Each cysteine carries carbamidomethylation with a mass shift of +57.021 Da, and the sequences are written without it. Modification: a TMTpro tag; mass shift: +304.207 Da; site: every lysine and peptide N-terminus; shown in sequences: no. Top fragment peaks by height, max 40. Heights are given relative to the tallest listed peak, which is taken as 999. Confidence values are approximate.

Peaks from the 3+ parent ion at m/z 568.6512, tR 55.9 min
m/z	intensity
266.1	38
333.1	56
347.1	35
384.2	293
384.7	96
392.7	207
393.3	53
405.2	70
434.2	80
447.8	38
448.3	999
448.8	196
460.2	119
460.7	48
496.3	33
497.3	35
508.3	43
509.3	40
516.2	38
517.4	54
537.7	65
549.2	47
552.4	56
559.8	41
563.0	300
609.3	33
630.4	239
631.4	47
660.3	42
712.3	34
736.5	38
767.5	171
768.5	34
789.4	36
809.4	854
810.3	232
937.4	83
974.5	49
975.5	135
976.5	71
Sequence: VLIHQPYSETGR (99%)
PTMs: only the fixed ones
Molecular formula: C70[13C]7H123N19[15N]2O22
Backbone bonds with an ion: 7 of 11
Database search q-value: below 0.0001
Protein: ATP-dependent Clp protease proteolytic subunit (clpP, A0A291Q7T0)
Residues: 152-163
Organism: Streptomyces formicae
Measured neutral mass: 1702.932 Da
Assigned peaks:
266.1	38	?
333.1	56	y3
347.1	35	?
384.2	293	b4^2+
384.7	96	?
392.7	207	?
393.3	53	?
405.2	70	y7^2+
434.2	80	?
447.8	38	?
448.3	999	b5^2+
448.8	196	?
460.2	119	y8-H2O^2+
460.7	48	?
496.3	33	?
497.3	35	?
508.3	43	?
509.3	40	?
516.2	38	?
517.4	54	b2
537.7	65	y9^2+
549.2	47	y5
552.4	56	?
559.8	41	?
563.0	300	p-H2O^3+
609.3	33	?
630.4	239	b3
631.4	47	b3 M+1
660.3	42	?
712.3	34	y6
736.5	38	?
767.5	171	b4
768.5	34	b4 M+1
789.4	36	?
809.4	854	y7
810.3	232	y7 M+1
937.4	83	y8
974.5	49	?
975.5	135	?
976.5	71	?

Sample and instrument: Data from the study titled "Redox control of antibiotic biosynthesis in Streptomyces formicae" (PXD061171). The material is from Streptomyces formicae. Experimental condition: material: whole-cell biomass; medium: SFM agar; time: 5 days growth. The protease here was trypsin. Setup: Orbitrap Eclipse, CID. Fragments were measured at unit resolution, so match them within 0.5 m/z.